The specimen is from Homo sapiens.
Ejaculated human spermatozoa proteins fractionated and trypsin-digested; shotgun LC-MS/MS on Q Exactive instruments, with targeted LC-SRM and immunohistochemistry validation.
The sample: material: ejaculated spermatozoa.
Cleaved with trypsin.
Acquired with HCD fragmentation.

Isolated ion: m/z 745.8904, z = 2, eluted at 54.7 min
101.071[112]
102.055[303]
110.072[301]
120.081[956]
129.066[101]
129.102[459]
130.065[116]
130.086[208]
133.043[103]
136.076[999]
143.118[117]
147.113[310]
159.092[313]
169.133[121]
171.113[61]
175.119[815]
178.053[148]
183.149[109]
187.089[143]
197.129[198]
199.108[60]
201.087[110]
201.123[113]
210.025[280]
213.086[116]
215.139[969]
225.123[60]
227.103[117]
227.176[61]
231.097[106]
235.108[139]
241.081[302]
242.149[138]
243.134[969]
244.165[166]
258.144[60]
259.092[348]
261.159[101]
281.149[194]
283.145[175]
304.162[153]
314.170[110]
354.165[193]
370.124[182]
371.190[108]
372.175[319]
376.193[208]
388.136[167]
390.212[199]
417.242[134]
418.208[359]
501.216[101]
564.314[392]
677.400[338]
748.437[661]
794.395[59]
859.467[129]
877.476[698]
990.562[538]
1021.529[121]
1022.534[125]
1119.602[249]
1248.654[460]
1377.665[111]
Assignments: 175.12 = y1; 304.16 = y2; 417.24 = y3; 564.31 = y4; 677.40 = y5; 748.44 = y6; 877.48 = y7; 990.56 = y8; 1119.60 = y9; 1248.65 = y10; 243.13 = b2; 372.18 = b3; 501.22 = b4; 859.47 = y7-H2O; 225.12 = b2-H2O; 354.17 = b3-H2O; 215.14 = a2; 201.09 = internal-EA; 231.10 = internal-EE-CO; 241.08 = internal-EE-H2O; 259.09 = internal-EE; 261.16 = internal-LF; 314.17 = internal-LEA; 370.12 = internal-EEE-H2O; 388.14 = internal-EEE; 102.06 = Imm-E; 120.08 = Imm-F
Peptide matches:
  IEEELEALFLER (0.99)
Molecular formula: C67H107N15O23
Calculated monoisotopic mass: 1489.7664 Da
Precursor mass error: -0.1 ppm
Intensity explained: 59%
Bond coverage: 10 of 11
Source protein: Transmembrane and coiled-coil domain-containing protein 5A (TMCO5A, Q8N6Q1)
Location: 177-188
Organism: Homo sapiens
Neutral mass: 1489.766 Da
Order taken from the database: I1-E2